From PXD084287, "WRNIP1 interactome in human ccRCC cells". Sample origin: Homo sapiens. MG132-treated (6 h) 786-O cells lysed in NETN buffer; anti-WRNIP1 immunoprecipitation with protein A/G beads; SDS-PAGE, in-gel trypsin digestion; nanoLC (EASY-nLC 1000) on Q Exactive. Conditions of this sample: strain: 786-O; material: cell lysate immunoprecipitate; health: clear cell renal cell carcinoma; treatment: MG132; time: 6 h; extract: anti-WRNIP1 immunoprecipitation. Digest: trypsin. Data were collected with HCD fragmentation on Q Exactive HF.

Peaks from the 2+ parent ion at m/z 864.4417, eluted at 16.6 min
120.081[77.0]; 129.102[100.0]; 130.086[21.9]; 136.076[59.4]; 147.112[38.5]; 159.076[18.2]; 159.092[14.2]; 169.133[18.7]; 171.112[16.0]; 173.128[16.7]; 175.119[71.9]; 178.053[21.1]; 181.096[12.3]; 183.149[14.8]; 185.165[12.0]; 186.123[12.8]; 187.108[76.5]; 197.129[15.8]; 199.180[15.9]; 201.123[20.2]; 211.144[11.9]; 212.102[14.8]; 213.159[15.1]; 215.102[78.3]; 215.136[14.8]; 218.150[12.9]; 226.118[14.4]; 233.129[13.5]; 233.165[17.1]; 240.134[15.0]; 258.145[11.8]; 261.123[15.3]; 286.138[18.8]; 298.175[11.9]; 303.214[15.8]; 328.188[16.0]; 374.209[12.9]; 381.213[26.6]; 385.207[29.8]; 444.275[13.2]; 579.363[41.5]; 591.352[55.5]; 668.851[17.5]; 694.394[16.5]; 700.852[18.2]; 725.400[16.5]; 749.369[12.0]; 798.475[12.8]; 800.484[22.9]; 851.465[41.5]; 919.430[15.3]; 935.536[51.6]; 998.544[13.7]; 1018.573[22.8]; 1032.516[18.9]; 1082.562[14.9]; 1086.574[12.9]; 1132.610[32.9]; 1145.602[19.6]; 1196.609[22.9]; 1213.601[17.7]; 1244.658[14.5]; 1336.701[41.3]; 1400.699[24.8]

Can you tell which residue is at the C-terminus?
Arginine, i.e. R.

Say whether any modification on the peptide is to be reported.
Yes, specifically oxidation on M7.

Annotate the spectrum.
175.119: y(1); 303.214: y(2); 579.363: y(4); 694.394: y(5); 935.536: y(8); 1082.562: y(9); 1196.609: y(10); 1400.699: y(12); 700.852: y(12)²⁺; 215.102: b(2); 328.188: b(3); 385.207: b(4); 1018.573: y(9)-CH4SO; 1132.610: y(10)-CH4SO; 1336.701: y(12)-CH4SO; 668.851: y(12)-CH4SO²⁺; 187.108: a(2); 286.138: GLD internal; 120.081: imm. F; 136.076: imm. Y

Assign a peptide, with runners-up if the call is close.
1) DVIGFNM[+15.9949]AGLDYLKR [near certain, 99%]

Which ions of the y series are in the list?
y1, y2, y4, y5, y8, y9, y10 and y12.

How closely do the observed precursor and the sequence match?
The calculated m/z equals 864.4429; accordingly, the error equals -1.4 ppm.

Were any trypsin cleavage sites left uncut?
Missed sites: 1, after K14.

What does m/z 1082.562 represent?
m/z 1082.562, ion y(9), the last 9 residues (MAGLDYLKR), charge 1+.